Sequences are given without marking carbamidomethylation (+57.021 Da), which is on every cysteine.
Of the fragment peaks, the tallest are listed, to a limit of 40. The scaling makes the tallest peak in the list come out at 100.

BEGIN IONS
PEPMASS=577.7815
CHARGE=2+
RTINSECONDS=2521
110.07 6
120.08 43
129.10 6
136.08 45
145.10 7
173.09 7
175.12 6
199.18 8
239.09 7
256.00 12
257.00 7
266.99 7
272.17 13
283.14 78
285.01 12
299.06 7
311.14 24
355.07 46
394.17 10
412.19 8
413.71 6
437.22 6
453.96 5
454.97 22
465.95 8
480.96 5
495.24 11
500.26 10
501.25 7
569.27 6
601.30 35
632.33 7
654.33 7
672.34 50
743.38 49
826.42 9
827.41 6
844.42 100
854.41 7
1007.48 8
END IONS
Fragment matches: 175.12: y1 +R, 272.17: y2 +P, 500.26: y4 +NN, 601.30: y5 +T, 672.34: y6 +A, 743.38: y7 +A, 844.42: y8 +T, 1007.48: y9 +Y, 311.14: b2 +FY, 412.19: b3 +T, 654.33: y6-H2O, 826.42: y8-H2O, 413.71: y8-H2O++, 495.24: y9-H2O++, 394.17: b3-H2O, 283.14: a2, 145.10: TA-CO internal, 173.09: TA internal, 120.08: F immonium, 136.08: Y immonium
Candidate: FYTAATNNPR (firm, 99%)
Modified residues: none
Molecular formula: C51H75N15O16
Precursor error: -2.7 ppm
Explained intensity: 73%
Neutral mass: 1153.548 Da
Residues the ladder does not order: none

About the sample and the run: The analysed material came from Homo sapiens. The peptide ions were fragmented by HCD.